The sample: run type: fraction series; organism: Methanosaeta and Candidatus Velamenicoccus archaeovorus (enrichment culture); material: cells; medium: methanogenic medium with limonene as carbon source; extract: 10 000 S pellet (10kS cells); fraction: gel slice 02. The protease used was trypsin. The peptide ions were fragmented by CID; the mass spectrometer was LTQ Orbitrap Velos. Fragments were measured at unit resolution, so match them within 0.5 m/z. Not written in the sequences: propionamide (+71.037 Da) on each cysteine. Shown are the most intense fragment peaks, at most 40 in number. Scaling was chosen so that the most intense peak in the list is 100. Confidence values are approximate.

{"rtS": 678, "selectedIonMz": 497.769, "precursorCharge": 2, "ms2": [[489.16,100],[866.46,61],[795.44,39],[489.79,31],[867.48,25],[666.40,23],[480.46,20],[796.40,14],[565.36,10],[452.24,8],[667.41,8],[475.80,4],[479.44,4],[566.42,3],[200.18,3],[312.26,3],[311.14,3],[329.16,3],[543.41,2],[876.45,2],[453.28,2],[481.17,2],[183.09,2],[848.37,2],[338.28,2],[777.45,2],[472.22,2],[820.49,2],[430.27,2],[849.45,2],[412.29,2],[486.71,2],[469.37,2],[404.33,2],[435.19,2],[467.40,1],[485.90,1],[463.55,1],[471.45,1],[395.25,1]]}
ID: KAETINYR 0.99
Chemical formula: C43H71N13O14
Calculated monoisotopic mass: 993.5243 Da
Share of listed intensity explained: 80%
Backbone bonds with an ion: 7 of 7
Measured neutral mass: 993.523 Da
Order taken from the database: none
Peak annotations: 183.09 [b2-NH3], 200.18 [b2], 311.14 [b3-H2O], 312.26 [b3-NH3], 329.16 [b3], 338.28 [y2], 412.29 [b4-H2O], 430.27 [b4], 452.24 [y3], 453.28 [y3 13C], 489.16 [prec-H2O++], 543.41 [b5], 565.36 [y4], 566.42 [y4 13C], 666.40 [y5], 667.41 [y5 13C], 777.45 [y6-H2O], 795.44 [y6], 796.40 [y6 13C], 820.49 [b7], 848.37 [y7-H2O], 866.46 [y7], 867.48 [y7 13C]